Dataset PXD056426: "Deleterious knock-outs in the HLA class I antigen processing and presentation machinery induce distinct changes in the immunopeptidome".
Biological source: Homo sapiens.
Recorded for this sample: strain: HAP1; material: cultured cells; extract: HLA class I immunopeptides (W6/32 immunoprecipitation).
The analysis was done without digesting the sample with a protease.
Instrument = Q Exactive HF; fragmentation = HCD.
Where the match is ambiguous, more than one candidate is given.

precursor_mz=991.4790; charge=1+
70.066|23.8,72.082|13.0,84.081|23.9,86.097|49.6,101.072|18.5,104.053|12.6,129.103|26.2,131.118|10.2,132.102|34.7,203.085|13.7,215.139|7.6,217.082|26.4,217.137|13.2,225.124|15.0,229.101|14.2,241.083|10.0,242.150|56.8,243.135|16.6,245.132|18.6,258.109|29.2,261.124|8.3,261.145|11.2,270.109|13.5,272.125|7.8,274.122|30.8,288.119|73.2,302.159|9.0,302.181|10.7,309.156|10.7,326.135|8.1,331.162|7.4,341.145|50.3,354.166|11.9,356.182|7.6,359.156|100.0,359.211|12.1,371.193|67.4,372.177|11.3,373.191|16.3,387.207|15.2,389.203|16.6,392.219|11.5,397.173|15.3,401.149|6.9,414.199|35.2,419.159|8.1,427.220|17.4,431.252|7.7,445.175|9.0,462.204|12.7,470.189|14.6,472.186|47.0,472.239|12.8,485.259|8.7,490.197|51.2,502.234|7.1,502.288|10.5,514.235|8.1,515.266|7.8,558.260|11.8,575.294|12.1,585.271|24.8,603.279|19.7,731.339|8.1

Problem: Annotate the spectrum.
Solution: 86.097 is imm(L/I); 101.072 is imm(Q); 104.053 is imm(M); 132.102 is y1; 203.085 is int(AM); 217.082 is b2; 217.137 is int(ML-28); 242.150 is int(LQ); 243.135 is y2-18; 245.132 is int(ML); 258.109 is int(QE); 261.145 is y2; 272.125 is int(EAA); 274.122 is int(AAM); 288.119 is b3; 331.162 is a4; 341.145 is b4-18; 359.156 is b4; 371.193 is y3-18; 373.191 is int(MLQ); 387.207 is int(AAML); 389.203 is y3; 462.204 is a5; 472.186 is b5-18; 485.259 is y4-17; 490.197 is b5; 502.234 is int(MLQE); 502.288 is y4; 585.271 is b6-18; 603.279 is b6; 731.339 is b7

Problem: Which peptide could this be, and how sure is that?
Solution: SEAAMLQEL
Probability: 0.99

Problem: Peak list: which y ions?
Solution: y1, y2, y3 and y4.

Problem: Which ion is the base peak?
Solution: The signal at m/z 359.156 is annotated b4: the first 4 residues (SEAA), charge 1+.